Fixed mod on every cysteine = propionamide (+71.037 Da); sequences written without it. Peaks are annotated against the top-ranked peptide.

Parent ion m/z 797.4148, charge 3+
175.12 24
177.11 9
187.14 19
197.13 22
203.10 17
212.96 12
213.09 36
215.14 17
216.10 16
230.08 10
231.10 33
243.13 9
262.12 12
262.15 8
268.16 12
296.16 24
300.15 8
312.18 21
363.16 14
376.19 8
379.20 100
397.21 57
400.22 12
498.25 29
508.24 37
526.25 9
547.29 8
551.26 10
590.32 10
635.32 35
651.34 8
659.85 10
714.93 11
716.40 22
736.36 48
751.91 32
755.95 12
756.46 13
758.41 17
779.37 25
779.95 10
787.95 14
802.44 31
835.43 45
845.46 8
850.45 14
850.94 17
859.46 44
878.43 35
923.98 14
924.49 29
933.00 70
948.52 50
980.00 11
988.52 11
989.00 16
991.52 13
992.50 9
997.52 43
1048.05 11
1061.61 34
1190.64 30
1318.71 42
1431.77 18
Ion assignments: 175.12 (y1 +R), 312.18 (y2 +H), 498.25 (y3 +W), 635.32 (y4 +H), 736.36 (y5 +T), 835.43 (y6 +V), 948.52 (y7 +I), 1061.61 (y8 +I), 1190.64 (y9 +E), 1318.71 (y10 +Q), 659.85 (y10++), 1431.77 (y11 +I), 716.40 (y11++), 751.91 (y12++ +A), 802.44 (y13++ +T), 859.46 (y14++ +N), 933.00 (y15++ +F), 997.52 (y16++ +E), 1048.05 (y17++ +T), 296.16 (b3 +[Gln->pyro-Glu]-QAL), 397.21 (b4 +T), 526.25 (b5 +E), 651.34 (y10-NH3++), 850.45 (y14-H2O++), 850.94 (y14-NH3++), 923.98 (y15-H2O++), 924.49 (y15-NH3++), 988.52 (y16-H2O++), 989.00 (y16-NH3++), 379.20 (b4-H2O), 508.24 (b5-H2O), 268.16 (a3), 187.14 (int LT-CO), 197.13 (int LT-H2O), 203.10 (int TE-CO), 213.09 (int TE-H2O), 215.14 (int LT), 216.10 (int NT), 231.10 (int TE), 243.13 (int EI), 262.12 (int FN), 363.16 (int FNT), 400.22 (int NTAI)
Peptide: [Gln->pyro-Glu]-QALTEFNTAIQEIIVTHWHR
Probability: 99%
Mods: cyclisation to pyroglutamate on the N-terminus
Matched intensity: 82%
Precursor neutral mass: 2389.223 Da
Residues whose order the peaks leave open: Q1-L3

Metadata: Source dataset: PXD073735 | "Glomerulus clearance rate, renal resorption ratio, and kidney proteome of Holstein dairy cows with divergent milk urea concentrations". The sample comes from Bos taurus. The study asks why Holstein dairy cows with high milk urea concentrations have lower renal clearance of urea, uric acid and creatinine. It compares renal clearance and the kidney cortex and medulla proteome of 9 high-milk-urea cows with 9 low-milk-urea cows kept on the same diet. Sample details: strain: German Holstein; material: kidney cortex and medulla; medium: total mixed ration, 15% crude protein. The protease here was trypsin. Measurements were performed with Q Exactive HF as the instrument.